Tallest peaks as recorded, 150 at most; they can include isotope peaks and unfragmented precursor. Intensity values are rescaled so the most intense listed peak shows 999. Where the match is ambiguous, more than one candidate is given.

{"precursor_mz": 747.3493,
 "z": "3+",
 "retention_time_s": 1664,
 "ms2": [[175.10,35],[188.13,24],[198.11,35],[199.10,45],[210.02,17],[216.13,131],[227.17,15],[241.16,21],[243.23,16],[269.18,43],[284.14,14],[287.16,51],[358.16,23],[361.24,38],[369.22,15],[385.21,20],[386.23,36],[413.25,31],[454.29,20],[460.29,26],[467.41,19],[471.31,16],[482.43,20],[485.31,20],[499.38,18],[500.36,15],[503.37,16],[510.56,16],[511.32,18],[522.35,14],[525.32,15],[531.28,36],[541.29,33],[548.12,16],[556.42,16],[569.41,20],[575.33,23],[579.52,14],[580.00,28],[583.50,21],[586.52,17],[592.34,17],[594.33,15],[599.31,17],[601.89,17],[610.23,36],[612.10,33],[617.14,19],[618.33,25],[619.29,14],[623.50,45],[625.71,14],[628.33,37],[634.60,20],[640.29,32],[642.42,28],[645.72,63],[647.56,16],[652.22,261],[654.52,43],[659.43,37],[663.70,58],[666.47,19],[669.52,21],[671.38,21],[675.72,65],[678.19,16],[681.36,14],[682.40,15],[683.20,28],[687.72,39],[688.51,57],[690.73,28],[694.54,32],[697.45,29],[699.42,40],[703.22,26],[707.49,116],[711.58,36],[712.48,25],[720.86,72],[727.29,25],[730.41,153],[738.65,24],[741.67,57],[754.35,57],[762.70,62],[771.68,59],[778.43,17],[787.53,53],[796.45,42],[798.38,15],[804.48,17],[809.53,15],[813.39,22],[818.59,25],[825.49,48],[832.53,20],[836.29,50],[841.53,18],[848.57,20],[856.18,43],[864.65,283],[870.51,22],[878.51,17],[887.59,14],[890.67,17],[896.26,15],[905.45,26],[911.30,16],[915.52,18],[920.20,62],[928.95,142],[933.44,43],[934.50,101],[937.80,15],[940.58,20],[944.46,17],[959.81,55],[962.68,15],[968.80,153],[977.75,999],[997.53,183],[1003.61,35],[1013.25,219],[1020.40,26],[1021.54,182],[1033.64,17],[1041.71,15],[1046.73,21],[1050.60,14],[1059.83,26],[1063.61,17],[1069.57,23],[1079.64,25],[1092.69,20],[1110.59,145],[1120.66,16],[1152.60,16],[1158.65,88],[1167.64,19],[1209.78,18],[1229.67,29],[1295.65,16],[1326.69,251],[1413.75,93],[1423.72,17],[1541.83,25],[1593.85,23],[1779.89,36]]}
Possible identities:
* NTAPEGEQSPAHSFQQAVADR [0.99]
Mods: none
Formula: C93H142N30O35
Precursor error: +0.3 ppm
Intensity explained: 51%
Cleavages seen: 17 of 20
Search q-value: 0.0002
Neutral mass: 2239.026 Da
Labelled peaks: y1 = 175.10; y3 = 361.24; y4 = 460.29; y5 = 531.28; y6 = 659.43; y7 = 787.53; y8 = 934.50; y9 = 1021.54; y10 = 1158.65; y10++ = 580.00; y11 = 1229.67; y12 = 1326.69; y13 = 1413.75; y13++ = 707.49; y14 = 1541.83; y16++ = 864.65; y17++ = 928.95; y18++ = 977.75; y18+++ = 652.22; y19++ = 1013.25; b2 = 216.13; b3 = 287.16; b7 = 699.42; b18++ = 940.58; y9-H2O = 1003.61; b2-H2O = 198.11; b2-NH3 = 199.10; b3-H2O = 269.18; a2 = 188.13; a5 = 485.31; y18-H2O++ or y18-NH3++ = 968.80

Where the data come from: The sample: run type: fraction series; organism: Candidatus Nanohaloarchaeum antarcticus with Halorubrum lacusprofundi (enrichment co-culture); material: cells (whole cell protein extract); extract: SDS-PAGE gel slice, in-gel trypsin digest; fraction: gel slice 95-175 kDa. Peptides were generated by digestion with trypsin. Instrument used: Orbitrap Fusion Lumos. Expect fragment mass errors of up to 0.5 m/z.